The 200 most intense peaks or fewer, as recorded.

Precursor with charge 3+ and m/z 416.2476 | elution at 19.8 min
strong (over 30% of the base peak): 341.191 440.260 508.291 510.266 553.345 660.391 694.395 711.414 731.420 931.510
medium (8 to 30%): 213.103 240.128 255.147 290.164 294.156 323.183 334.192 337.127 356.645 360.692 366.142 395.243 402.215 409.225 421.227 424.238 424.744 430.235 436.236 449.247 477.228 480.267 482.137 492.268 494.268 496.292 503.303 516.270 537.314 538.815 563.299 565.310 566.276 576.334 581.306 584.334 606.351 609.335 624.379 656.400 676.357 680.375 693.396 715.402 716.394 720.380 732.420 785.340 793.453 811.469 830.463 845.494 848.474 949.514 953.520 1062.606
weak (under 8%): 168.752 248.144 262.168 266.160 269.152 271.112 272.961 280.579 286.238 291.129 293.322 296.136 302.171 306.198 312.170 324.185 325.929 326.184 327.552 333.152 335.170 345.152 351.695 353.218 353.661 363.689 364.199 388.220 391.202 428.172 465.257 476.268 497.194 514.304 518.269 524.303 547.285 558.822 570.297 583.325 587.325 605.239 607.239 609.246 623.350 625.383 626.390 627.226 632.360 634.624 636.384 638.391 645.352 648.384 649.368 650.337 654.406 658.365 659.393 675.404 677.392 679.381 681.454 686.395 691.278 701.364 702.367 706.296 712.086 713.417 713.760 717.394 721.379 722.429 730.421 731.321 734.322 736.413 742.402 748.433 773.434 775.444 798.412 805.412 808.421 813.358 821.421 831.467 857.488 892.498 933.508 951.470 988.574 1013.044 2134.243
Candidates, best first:
* LALTHSALVH(cam)K: moderate
* LALTHSALVHK(cam): very low
Marked peaks (best match):
- HSA internal, 296.136
- y2-18, 323.183
- y2-18 isotope, 324.185
- y2, 341.191
- y7^2, 424.744
- y3, 440.260
- y4, 553.345
- b6, 623.350
- y5, 624.379
- y5 isotope, 625.383
- y5 2nd isotope, 626.390
- y6-18, 693.396
- b7, 694.395
- y6, 711.414
- y7-18, 830.463
- y7-18 isotope, 831.467
- y7, 848.474
- y8-18, 931.510
- y8, 949.514
- y9, 1062.606

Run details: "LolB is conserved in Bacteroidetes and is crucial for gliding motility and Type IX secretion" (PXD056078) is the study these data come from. Species sampled: Flavobacterium johnsoniae. Enzyme: trypsin. Instrument: timsTOF Pro.